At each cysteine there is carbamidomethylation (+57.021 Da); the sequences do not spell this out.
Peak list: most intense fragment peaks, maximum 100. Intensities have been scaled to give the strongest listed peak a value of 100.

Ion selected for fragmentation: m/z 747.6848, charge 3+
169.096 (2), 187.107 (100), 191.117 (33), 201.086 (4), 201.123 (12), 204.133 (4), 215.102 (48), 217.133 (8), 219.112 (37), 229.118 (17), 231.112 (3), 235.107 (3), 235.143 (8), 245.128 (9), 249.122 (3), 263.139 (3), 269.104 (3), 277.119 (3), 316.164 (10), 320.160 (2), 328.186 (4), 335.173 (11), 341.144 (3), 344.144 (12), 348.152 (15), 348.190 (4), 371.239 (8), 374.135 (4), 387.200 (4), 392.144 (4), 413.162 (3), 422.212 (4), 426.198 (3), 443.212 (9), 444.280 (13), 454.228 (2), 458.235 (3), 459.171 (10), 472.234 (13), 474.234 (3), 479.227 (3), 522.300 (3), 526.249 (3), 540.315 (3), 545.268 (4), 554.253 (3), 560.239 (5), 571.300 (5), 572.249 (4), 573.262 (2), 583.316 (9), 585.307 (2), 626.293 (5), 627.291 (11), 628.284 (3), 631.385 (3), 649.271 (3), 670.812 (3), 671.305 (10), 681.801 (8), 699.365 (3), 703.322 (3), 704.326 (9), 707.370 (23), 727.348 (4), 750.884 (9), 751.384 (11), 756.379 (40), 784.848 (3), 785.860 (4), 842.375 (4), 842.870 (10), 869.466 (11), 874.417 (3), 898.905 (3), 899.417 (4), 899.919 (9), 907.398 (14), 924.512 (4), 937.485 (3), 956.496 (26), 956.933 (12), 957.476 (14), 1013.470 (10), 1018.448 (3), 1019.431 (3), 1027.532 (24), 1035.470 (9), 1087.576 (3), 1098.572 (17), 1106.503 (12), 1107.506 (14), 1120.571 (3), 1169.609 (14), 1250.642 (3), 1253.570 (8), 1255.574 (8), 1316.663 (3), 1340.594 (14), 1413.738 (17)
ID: FAEFDMSPFAAASIGQVHMGK
Probability: 0.99
Precursor error: -3.1 ppm; Intensity explained: 52%; Cleavages seen: 16 of 20; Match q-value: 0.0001; Taxon: Nezara viridula; Observed mass: 2240.033 Da
Peaks accounted for:
- 187.107: y2-17
- 191.117: a2
- 201.086: internal-AE
- 201.123: internal-SI
- 204.133: y2
- 219.112: b2
- 249.122: internal-EF-28
- 269.104: internal-HM
- 277.119: internal-EF
- 316.164: internal-PFA
- 320.160: a3
- 335.173: y3
- 348.152: b3
- 374.135: internal-EFD-18
- 387.200: internal-PFAA
- 392.144: internal-EFD
- 422.212: internal-GQVH
- 458.235: internal-PFAAA
- 472.234: y4
- 545.268: internal-PFAAAS
- 571.300: y5
- 585.307: y12^2
- 699.365: y6
- 707.370: y14^2
- 750.884: y15^2
- 751.384: y15^2 isotope
- 756.379: y7
- 869.466: y8
- 956.496: y9
- 1027.532: y10
- 1098.572: y11
- 1169.609: y12
- 1316.663: y13
- 1413.738: y14
Apparently also in the isolation window: FPYYDIIPDPVR (2+, m/z 747.89): b2 245.128, y3 371.239, y5 583.316, y8 924.512, y9 1087.576, y10 1250.642

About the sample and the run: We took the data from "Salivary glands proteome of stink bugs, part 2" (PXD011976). Sample from Nezara viridula. Experimental condition: material: salivary glands; sex and stage: mature female; extract: soluble protein extract, trypsin digest. Proteins were cut into peptides with trypsin. Instrument for these spectra: Q Exactive Plus.